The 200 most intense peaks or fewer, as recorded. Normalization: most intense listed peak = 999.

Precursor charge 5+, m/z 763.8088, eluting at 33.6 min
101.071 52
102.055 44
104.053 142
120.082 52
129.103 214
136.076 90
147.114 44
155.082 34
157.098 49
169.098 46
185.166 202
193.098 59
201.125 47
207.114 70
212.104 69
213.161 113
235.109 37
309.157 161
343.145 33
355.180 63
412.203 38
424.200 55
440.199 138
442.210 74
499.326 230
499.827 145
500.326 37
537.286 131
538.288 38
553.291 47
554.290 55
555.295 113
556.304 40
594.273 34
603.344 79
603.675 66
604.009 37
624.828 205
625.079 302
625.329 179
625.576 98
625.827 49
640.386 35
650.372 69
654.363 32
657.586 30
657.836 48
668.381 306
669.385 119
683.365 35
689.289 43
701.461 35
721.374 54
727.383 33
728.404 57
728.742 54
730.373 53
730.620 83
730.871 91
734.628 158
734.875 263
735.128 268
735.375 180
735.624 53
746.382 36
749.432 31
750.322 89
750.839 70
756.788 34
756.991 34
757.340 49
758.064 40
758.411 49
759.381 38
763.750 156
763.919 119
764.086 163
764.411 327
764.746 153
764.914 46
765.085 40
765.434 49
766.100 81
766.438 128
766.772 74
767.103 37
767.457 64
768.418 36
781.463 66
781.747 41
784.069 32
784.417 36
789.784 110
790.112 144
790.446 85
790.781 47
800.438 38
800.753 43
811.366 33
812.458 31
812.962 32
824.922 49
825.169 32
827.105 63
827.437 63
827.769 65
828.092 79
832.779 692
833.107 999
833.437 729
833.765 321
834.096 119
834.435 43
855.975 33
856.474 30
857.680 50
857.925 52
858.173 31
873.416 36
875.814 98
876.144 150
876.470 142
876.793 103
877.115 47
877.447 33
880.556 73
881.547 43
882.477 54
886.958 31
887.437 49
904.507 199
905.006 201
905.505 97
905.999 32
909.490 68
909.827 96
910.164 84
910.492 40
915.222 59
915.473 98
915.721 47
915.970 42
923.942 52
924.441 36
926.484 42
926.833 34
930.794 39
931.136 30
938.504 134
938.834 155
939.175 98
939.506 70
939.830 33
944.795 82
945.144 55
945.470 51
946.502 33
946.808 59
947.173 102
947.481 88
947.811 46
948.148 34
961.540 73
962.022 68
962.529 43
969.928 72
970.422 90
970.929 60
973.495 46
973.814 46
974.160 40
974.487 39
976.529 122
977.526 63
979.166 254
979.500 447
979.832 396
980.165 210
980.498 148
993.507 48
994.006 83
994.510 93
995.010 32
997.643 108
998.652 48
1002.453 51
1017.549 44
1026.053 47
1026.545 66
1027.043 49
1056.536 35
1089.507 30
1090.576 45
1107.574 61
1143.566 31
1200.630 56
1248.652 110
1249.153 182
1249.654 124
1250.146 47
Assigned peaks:
| m/z | ion |
|---|---|
| 147.11 | y_1 |
| 701.46 | y_6 |
| 997.64 | y_9 |
| 499.33 | y_9 2+ |
| 812.46 | y_14 2+ |
| 855.98 | y_15 2+ |
| 904.51 | y_16 2+ |
| 603.34 | y_16 3+ |
| 961.54 | y_17 2+ |
| 1026.05 | y_18 2+ |
| 1248.65 | y_22 2+ |
| 832.78 | y_22 3+ |
| 946.81 | y_25 3+ |
| 979.17 | y_26 3+ |
| 721.37 | y_32 5+ |
| 213.16 | b_2 |
| 654.36 | b_6 |
| 767.46 | b_7 |
| 129.10 | y_1-H2O |
| 1017.55 | y_18-NH3 2+ |
| 749.43 | b_7-H2O |
| 185.17 | a_2 |
| 309.16 | int PPN |
| 343.15 | int PNM |
| 355.18 | int PAW |
| 440.20 | int PPNM |
| 442.21 | int PAWS |
| 555.30 | int PAWSI |
| 594.27 | int PPNMPG |
| 668.38 | int PAWSIL |
| 689.29 | int PGYQEN |
| 101.07 | imm(Q) |
| 102.06 | imm(E) |
| 104.05 | imm(M) |
| 136.08 | imm(Y) |
| 499.83 | y_9 2+ M+1 |
| 500.33 | y_9 2+ M+2 |
| 603.68 | y_16 3+ M+1 |
| 604.01 | y_16 3+ M+2 |
| 669.39 | int PAWSIL M+1 |
| 812.96 | y_14 2+ M+1 |
| 833.11 | y_22 3+ M+1 |
| 833.44 | y_22 3+ M+2 |
| 833.77 | y_22 3+ M+3 |
| 856.47 | y_15 2+ M+1 |
| 905.01 | y_16 2+ M+1 |
| 905.51 | y_16 2+ M+2 |
| 906.00 | y_16 2+ M+3 |
| 979.50 | y_26 3+ M+1 |
| 979.83 | y_26 3+ M+2 |
| 980.17 | y_26 3+ M+3 |
| 998.65 | y_9 M+1 |
| 1249.15 | y_22 2+ M+1 |
| 1249.65 | y_22 2+ M+2 |
| 1250.15 | y_22 2+ M+3 |
Top hit: IVPAWSILPPNMPGYQENPSGYKYDPAKAKELLK - 90%
Monoisotopic mass: 3813.9804 Da
Precursor mass error: +7.1 ppm
Share of listed intensity explained: 44%
Bonds covered: 14 of 33
Taxon: Acididesulfobacillus acetoxydans
Precursor neutral mass: 3814.008 Da
Residues whose order the peaks leave open: I1-V2, P3-S6, P10-M12, P13-Q16, G21-D25, P26-K28, A29-L33

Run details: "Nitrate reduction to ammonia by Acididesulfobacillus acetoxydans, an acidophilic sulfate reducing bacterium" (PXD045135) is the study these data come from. Sample species: Acididesulfobacillus acetoxydans. Experimental condition: strain: DSM 29876; material: cells; medium: anoxic basal medium with glycerol and yeast extract; time: mid-exponential phase; treatment: sulfate as electron acceptor (20 mM sulfate). The peptides come from proteins digested with trypsin. The measurements used Orbitrap Exploris 480 as the mass spectrometer and HCD for fragmentation.